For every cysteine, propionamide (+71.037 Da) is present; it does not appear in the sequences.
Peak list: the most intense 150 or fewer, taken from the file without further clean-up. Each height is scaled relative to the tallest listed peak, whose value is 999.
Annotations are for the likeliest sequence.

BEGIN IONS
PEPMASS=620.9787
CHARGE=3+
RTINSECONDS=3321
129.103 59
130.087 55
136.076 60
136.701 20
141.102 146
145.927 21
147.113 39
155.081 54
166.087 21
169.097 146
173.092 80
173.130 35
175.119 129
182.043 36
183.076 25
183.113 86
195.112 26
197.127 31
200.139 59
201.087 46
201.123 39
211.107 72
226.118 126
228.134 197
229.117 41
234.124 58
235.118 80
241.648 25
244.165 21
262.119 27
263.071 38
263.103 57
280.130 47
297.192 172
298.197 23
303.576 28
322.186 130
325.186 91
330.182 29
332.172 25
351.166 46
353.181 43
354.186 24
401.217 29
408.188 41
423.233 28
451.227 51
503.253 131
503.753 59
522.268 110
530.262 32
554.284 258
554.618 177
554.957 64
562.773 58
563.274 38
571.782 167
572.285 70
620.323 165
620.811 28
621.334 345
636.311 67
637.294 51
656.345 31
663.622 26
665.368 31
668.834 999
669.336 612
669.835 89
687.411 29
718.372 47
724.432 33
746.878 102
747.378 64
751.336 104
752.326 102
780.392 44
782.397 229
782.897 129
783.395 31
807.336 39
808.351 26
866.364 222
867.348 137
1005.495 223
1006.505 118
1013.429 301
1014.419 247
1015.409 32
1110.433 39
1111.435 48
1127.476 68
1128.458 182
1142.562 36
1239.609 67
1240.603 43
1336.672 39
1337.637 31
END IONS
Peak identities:
| m/z | ion |
|---|---|
| 175.119 | y1 |
| 423.233 | y3 |
| 665.368 | y5 |
| 780.392 | y6 |
| 1005.495 | y8 |
| 503.253 | y8++ |
| 1142.562 | y9 |
| 571.782 | y9++ |
| 1239.609 | y10 |
| 1336.672 | y11 |
| 668.834 | y11++ |
| 718.372 | y12++ |
| 746.878 | y13++ |
| 782.397 | y14++ |
| 554.284 | y15+++ |
| 201.087 | b2 |
| 562.773 | y9-H2O++ |
| 183.076 | b2-H2O |
| 280.130 | b3-H2O |
| 351.166 | b4-H2O |
| 408.188 | b5-H2O |
| 173.092 | a2 |
| 226.118 | internal PAG |
| 228.134 | internal AGV |
| 325.186 | internal PAGV |
| 332.172 | internal PPH |
| 503.753 | y8++ isotope |
| 554.618 | y15+++ isotope |
| 554.957 | y15+++ 2nd isotope |
| 563.274 | y9-H2O++ isotope |
| 572.285 | y9++ isotope |
| 669.336 | y11++ isotope |
| 669.835 | y11++ 2nd isotope |
| 747.378 | y13++ isotope |
| 782.897 | y14++ isotope |
| 783.395 | y14++ 2nd isotope |
| 1006.505 | y8 isotope |
| 1240.603 | y10 isotope |
Best hit: EAPAGVPPHPQDLEFTR (prob. 99%)
PTMs: none
Precursor mass error: -1.3 ppm
Backbone bonds with an ion: 12 of 16
Measured neutral mass: 1859.914 Da
Cleavage: one end was not made by the enzyme
Stretches of unproven order: E1-A2, P10-Q11, L13-E14, F15-T16

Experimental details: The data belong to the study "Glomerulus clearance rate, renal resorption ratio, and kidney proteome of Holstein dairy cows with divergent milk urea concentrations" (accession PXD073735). The specimen is from Bos taurus. Sample details: strain: German Holstein; material: kidney cortex and medulla; medium: total mixed ration, 15% crude protein. enzyme=trypsin. Mass spectrometer: Q Exactive HF.